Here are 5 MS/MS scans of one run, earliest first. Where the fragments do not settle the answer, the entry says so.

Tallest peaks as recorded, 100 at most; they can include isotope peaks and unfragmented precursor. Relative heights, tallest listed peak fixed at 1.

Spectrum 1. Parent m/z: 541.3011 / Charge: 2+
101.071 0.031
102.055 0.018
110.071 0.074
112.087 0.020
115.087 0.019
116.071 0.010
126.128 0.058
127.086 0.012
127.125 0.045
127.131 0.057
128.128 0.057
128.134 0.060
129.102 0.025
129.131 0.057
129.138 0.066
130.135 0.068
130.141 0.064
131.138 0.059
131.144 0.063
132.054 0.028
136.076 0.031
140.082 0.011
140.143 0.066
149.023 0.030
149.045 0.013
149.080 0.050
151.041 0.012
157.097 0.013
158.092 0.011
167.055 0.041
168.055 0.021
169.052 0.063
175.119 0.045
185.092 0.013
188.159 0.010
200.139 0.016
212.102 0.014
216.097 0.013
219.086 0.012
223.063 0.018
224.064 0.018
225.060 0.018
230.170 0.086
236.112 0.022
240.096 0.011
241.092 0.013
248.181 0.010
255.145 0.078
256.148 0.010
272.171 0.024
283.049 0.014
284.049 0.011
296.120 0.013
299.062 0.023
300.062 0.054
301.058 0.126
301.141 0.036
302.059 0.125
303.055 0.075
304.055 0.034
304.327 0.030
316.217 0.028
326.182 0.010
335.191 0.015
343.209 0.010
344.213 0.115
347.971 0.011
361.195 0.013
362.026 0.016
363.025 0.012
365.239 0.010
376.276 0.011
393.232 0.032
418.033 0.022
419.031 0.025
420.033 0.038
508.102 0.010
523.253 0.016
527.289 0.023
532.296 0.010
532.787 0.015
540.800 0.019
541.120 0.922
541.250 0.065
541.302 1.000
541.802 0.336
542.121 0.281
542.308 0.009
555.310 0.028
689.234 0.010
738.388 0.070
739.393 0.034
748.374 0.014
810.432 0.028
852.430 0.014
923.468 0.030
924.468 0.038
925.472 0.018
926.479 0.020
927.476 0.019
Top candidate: (+229.16)-NPNPSAPR (tentative)
Ions assigned: 112.087 immonium R-NH3, 126.128 tag reporter, 127.125 tag reporter, 127.131 tag reporter, 128.128 tag reporter, 128.134 tag reporter, 129.131 tag reporter, 129.138 tag reporter, 130.135 tag reporter, 130.141 tag reporter, 131.138 tag reporter, 131.144 tag reporter, 158.092 y1-NH3, 175.119 y1, 230.170 cleaved tag, 255.145 y2-NH3, 256.148 y2-NH3 iso1, 272.171 y2, 316.217 a1, 326.182 y3-NH3, 343.209 y3, 344.213 b1, 527.289 y5, 532.296 prec-H2O²⁺, 532.787 prec-NH3²⁺, 541.302 prec²⁺, 541.802 prec²⁺ iso1, 542.308 prec²⁺ iso2, 555.310 b3, 738.388 y7, 739.393 y7 iso1, 810.432 b6

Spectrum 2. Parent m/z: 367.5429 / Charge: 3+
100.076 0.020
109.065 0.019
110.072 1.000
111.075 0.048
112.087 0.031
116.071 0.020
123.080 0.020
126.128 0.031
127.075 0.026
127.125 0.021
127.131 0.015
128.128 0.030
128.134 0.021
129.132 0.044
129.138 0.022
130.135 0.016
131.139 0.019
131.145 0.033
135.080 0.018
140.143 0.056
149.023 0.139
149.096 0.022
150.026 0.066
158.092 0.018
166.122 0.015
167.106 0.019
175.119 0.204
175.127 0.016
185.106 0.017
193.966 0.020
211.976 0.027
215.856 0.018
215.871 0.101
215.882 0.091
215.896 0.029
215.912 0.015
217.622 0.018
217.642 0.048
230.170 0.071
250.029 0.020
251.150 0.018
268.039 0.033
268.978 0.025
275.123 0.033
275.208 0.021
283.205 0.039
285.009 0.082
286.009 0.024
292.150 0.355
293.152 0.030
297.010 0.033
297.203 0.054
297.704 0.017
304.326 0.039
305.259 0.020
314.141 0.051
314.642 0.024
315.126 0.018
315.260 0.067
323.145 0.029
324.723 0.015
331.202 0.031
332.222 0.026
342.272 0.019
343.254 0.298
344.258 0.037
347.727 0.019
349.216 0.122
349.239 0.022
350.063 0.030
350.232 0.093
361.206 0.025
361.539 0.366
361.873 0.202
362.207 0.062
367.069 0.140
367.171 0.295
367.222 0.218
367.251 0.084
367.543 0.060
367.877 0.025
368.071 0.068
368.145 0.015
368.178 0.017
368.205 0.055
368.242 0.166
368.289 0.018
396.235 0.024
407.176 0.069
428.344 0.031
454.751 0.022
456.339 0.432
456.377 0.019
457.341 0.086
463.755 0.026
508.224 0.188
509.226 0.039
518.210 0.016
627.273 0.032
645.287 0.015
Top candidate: (+229.16)-ILHSMDR (leaning)
Ions assigned: 110.072 immonium H, 111.075 immonium H iso1, 112.087 immonium R-NH3, 126.128 tag reporter, 127.125 tag reporter, 127.131 tag reporter, 128.128 tag reporter, 128.134 tag reporter, 129.132 tag reporter, 129.138 tag reporter, 130.135 tag reporter, 131.139 tag reporter, 131.145 tag reporter, 158.092 y1-NH3, 175.119 y1, 230.170 cleaved tag, 251.150 internal LH, 297.203 b3²⁺, 297.704 b3²⁺ iso1, 314.141 y5-H2O²⁺, 314.642 y5-H2O²⁺ iso1, 315.260 a1, 323.145 y5²⁺, 343.254 b1, 344.258 b1 iso1, 361.539 prec-H2O³⁺, 361.873 prec-H2O³⁺ iso1, 362.207 prec-H2O³⁺ iso2, 367.543 prec³⁺, 367.877 prec³⁺ iso1, 428.344 a2, 454.751 b6-H2O²⁺, 456.339 b2, 457.341 b2 iso1, 463.755 b6²⁺, 508.224 y4, 509.226 y4 iso1, 627.273 y5-H2O, 645.287 y5

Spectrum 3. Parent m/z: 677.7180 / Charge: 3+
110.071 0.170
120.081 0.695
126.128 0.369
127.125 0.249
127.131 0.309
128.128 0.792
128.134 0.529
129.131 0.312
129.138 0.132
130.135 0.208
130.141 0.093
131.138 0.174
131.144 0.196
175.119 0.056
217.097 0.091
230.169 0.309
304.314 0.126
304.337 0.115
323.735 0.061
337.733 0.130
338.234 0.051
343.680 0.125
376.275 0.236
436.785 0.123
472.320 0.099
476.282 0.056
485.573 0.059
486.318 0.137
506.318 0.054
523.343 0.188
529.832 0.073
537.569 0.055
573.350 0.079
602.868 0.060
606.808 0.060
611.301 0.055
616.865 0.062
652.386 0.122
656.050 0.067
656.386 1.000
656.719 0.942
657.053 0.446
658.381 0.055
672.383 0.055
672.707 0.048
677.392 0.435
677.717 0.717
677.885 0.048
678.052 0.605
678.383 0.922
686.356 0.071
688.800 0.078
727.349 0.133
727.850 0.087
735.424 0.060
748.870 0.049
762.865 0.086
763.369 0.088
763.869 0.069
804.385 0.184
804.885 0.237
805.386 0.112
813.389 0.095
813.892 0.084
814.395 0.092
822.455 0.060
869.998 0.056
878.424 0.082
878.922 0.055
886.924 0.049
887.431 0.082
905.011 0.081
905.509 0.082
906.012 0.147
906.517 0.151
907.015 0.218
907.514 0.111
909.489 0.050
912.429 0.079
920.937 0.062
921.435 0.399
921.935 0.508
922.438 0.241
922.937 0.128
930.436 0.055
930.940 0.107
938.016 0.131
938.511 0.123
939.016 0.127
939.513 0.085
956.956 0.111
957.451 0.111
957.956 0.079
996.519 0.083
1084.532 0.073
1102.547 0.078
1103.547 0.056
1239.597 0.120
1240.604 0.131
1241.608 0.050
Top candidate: (+229.16)-SK(+229.16)PTVSSSM(+15.99)EFK(+229.16) (confident)
Precursor mass error: -0.2 ppm; Explained intensity: 59%; From protein: Apolipoprotein B-100 (APOB, P04114)
Ions assigned: 120.081 immonium F, 126.128 tag reporter, 127.125 tag reporter, 127.131 tag reporter, 128.128 tag reporter, 128.134 tag reporter, 129.131 tag reporter, 129.138 tag reporter, 130.135 tag reporter, 130.141 tag reporter, 131.138 tag reporter, 131.144 tag reporter, 230.169 cleaved tag, 337.733 b2²⁺, 338.234 b2²⁺ iso1, 376.275 y1, 436.785 b4²⁺, 486.318 b5²⁺, 506.318 y2-NH3, 523.343 y2, 529.832 b6²⁺, 573.350 b7²⁺, 616.865 b8²⁺, 652.386 y3, 656.386 prec-CH4SO³⁺, 656.719 prec-CH4SO³⁺ iso1, 657.053 prec-CH4SO³⁺ iso2, 677.717 prec³⁺, 678.052 prec³⁺ iso1, 678.383 prec³⁺ iso2, 735.424 y4-CH4SO, 822.455 y5-CH4SO, 909.489 y6-CH4SO, 996.519 y7-CH4SO

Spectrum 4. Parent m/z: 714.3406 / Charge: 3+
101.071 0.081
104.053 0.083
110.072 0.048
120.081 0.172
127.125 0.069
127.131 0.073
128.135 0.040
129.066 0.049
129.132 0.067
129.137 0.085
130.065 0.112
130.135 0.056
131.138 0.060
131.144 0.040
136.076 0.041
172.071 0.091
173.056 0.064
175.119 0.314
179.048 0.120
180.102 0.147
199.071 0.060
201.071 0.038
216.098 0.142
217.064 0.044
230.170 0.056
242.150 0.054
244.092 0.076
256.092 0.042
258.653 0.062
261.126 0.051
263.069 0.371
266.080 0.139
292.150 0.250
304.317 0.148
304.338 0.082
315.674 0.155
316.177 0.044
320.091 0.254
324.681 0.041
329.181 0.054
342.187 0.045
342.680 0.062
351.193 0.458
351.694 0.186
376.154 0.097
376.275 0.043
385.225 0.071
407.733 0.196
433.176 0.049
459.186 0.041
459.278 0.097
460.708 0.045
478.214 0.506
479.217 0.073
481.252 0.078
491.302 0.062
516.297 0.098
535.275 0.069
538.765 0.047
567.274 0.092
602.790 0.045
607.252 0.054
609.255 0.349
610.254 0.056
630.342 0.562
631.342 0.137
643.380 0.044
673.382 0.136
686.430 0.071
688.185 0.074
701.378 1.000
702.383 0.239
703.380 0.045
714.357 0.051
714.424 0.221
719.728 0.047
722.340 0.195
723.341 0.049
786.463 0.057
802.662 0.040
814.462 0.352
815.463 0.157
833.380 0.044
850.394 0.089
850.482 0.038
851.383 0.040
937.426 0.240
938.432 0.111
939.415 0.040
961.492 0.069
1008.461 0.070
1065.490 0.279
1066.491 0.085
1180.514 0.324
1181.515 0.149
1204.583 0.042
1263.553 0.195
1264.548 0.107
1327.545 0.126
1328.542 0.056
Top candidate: unassigned

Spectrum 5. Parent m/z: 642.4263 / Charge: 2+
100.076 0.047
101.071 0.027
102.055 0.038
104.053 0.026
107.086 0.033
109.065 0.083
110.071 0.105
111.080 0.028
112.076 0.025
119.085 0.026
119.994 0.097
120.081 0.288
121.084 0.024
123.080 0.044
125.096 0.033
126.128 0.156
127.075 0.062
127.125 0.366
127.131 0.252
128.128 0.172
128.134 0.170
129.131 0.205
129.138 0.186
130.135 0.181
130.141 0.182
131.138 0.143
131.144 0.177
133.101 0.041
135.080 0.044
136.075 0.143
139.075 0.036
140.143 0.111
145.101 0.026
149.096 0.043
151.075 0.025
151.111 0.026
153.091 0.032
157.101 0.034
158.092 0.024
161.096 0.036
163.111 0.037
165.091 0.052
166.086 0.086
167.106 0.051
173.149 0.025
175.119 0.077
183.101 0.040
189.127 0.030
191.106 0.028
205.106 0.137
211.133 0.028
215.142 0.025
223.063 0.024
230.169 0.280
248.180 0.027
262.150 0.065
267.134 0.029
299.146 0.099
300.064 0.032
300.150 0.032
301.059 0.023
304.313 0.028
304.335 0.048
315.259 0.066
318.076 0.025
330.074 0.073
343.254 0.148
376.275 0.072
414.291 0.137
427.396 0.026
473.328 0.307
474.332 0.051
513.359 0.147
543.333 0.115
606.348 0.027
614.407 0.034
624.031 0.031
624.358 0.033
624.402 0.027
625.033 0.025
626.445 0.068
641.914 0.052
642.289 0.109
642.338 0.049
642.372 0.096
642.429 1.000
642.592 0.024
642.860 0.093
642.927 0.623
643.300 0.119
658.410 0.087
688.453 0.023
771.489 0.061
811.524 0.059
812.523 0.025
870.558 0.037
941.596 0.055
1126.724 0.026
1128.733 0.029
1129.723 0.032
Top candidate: (+229.16)-IK(+42.01)IGQPK(+229.16) (doubtful); or (+229.16)-IK(+42.01)GIQPK(+229.16) (doubtful)
Ions assigned (top candidate): 101.071 immonium Q, 126.128 tag reporter, 127.125 tag reporter, 127.131 tag reporter, 128.128 tag reporter, 128.134 tag reporter, 129.131 tag reporter, 129.138 tag reporter, 130.135 tag reporter, 130.141 tag reporter, 131.138 tag reporter, 131.144 tag reporter, 230.169 cleaved tag, 315.259 a1, 343.254 b1, 376.275 y1, 473.328 y2, 474.332 y2 iso1, 513.359 b2, 626.445 b3, 642.429 prec²⁺, 642.927 prec²⁺ iso1, 658.410 y4, 771.489 y5, 811.524 b5, 812.523 b5 iso1, 941.596 y6

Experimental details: Sample organism: Homo sapiens. Plasma digested with trypsin, TMT 10plex labelled, high-pH fractionated, HILIC N-glycopeptide enrichment, PNGase F deglycosylation, C18 desalting; nanoLC-MS/MS on Q Exactive HF-X, data-dependent HCD top 20. Experimental condition: material: blood plasma; extract: HILIC-enriched N-glycopeptides, deglycosylated with PNGase F; mixed groups: stage I lung adenocarcinoma and healthy controls. Digestion enzyme: trypsin. Fragmentation technique: HCD.